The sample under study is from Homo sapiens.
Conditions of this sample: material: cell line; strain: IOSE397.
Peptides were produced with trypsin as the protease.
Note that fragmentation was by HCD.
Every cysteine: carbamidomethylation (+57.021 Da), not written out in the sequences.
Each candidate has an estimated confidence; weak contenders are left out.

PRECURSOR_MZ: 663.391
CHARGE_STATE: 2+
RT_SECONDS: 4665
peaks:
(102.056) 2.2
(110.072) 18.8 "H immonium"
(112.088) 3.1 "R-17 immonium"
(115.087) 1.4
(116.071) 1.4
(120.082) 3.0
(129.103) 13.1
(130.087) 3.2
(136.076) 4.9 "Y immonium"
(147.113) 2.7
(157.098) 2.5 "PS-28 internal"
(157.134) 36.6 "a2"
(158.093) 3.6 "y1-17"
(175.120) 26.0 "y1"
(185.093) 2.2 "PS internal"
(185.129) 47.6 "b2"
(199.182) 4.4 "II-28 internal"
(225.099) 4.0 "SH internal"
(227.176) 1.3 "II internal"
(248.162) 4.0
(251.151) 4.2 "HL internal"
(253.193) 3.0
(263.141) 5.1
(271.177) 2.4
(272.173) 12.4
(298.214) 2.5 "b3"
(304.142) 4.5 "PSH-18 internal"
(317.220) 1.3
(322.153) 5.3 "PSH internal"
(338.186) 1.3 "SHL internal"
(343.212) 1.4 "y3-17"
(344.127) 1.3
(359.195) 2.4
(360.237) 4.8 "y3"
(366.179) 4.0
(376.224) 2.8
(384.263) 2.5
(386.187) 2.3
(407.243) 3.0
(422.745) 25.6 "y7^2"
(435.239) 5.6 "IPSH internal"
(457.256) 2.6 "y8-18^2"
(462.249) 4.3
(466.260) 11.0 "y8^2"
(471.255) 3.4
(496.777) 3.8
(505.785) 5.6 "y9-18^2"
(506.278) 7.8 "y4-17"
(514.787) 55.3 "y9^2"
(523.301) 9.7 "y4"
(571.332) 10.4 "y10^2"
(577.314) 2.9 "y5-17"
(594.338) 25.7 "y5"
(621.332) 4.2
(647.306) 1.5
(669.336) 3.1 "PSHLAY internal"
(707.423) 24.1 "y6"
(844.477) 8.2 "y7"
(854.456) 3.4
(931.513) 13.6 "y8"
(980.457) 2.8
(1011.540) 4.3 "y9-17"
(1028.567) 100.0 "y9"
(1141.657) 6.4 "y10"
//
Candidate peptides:
  AIIPSHLAYGKR (99%)
Formula: C61H100N18O15 | Protein's organism: Homo sapiens | Order not fixed by the main ion series: A1-I2, G10-K11